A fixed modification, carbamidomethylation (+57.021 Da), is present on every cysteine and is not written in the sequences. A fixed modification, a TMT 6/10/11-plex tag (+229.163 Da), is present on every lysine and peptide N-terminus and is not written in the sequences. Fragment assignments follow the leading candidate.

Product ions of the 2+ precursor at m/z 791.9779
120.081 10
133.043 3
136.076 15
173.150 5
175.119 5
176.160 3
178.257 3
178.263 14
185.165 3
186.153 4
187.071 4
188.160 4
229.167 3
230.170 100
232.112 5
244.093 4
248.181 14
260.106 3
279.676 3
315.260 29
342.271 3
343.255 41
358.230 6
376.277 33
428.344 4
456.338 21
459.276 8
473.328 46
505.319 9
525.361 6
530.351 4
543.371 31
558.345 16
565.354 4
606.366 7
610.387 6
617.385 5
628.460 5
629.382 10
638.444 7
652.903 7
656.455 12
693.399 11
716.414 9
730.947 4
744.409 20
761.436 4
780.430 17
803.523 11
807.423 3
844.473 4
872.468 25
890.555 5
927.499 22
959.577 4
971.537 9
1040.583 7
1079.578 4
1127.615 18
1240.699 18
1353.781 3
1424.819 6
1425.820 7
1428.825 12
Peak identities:
230.17,tag ion
343.26,b1
376.28,y1
543.37,b3
315.26,a1
927.50,y6
456.34,b2
1240.70,y9
1127.62,y8
780.43,y5
656.46,b4
693.40,y4
803.52,b5
120.08,immonium F
505.32,y2
1040.58,y7
606.37,y3
638.44,b4-18
525.36,b3-18
890.56,b6
628.46,a4
428.34,a2
959.58,b7-18
Call: IISIFSSTEK
Match probability: 99%
Alternative assignments: none
Precursor error: +1.8 ppm; Explained intensity: 57%; Bond coverage: 9 of 9; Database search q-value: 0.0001; Neutral mass: 1581.941 Da; Order not shown by the fragments: none

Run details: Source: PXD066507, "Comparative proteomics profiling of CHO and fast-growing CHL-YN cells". Sample: Cricetulus griseus. Sample conditions: tmt channels: CHO-K1-IgG cells, CHL-YN-IgG cells, lung tissue (triplicates); fraction: 24. The peptides result from digestion with trypsin. Instrument and fragmentation method: Orbitrap Fusion Lumos, HCD.